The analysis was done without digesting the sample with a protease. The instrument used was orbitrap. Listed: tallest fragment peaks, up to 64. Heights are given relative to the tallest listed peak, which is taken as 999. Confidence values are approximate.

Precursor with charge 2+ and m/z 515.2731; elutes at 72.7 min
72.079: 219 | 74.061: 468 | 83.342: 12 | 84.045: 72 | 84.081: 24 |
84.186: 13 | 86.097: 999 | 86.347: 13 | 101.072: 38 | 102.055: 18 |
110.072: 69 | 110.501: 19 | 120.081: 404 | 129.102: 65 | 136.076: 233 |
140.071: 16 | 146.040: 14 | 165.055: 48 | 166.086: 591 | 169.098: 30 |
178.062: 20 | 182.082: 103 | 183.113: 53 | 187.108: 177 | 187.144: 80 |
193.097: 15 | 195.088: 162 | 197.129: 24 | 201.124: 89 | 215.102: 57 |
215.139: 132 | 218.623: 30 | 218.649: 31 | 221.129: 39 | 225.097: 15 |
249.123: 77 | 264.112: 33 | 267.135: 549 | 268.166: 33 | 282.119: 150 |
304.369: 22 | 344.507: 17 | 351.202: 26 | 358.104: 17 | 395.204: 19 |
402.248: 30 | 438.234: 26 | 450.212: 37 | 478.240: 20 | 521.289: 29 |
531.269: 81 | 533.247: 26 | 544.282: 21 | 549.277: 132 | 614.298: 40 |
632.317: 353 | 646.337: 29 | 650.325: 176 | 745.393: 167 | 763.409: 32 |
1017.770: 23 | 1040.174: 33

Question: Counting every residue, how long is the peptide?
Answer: Peptide length = 10 residues.

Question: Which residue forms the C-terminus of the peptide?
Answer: Phenylalanine, i.e. F.

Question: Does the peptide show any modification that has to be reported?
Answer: No.

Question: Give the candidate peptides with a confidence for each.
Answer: GHSPAVTITF - 99%

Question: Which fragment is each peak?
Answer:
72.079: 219 immonium V | 74.061: 468 immonium T | 83.342: 12 ? | 84.045: 72 ? | 84.081: 24 ? |
84.186: 13 ? | 86.097: 999 immonium L/I | 86.347: 13 ? | 101.072: 38 ? | 102.055: 18 ? |
110.072: 69 immonium H | 110.501: 19 ? | 120.081: 404 immonium F | 129.102: 65 ? | 136.076: 233 ? |
140.071: 16 ? | 146.040: 14 ? | 165.055: 48 ? | 166.086: 591 y1 | 169.098: 30 int. PA |
178.062: 20 ? | 182.082: 103 ? | 183.113: 53 int. VT-H2O | 187.108: 177 ? | 187.144: 80 int. TI-CO |
193.097: 15 ? | 195.088: 162 b2 | 197.129: 24 int. TI-H2O | 201.124: 89 int. VT | 215.102: 57 ? |
215.139: 132 int. TI | 218.623: 30 ? | 218.649: 31 ? | 221.129: 39 ? | 225.097: 15 int. HS |
249.123: 77 y2-H2O | 264.112: 33 b3-H2O | 267.135: 549 y2 | 268.166: 33 int. PAV | 282.119: 150 b3 |
304.369: 22 ? | 344.507: 17 ? | 351.202: 26 ? | 358.104: 17 ? | 395.204: 19 ? |
402.248: 30 ? | 438.234: 26 ? | 450.212: 37 b5 | 478.240: 20 ? | 521.289: 29 ? |
531.269: 81 b6-H2O | 533.247: 26 ? | 544.282: 21 ? | 549.277: 132 b6 | 614.298: 40 ? |
632.317: 353 b7-H2O | 646.337: 29 ? | 650.325: 176 b7 | 745.393: 167 b8-H2O | 763.409: 32 b8 |
1017.770: 23 ? | 1040.174: 33 ?

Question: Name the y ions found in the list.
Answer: y1 and y2.

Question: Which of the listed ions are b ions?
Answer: b2, b3, b5, b6, b7 and b8.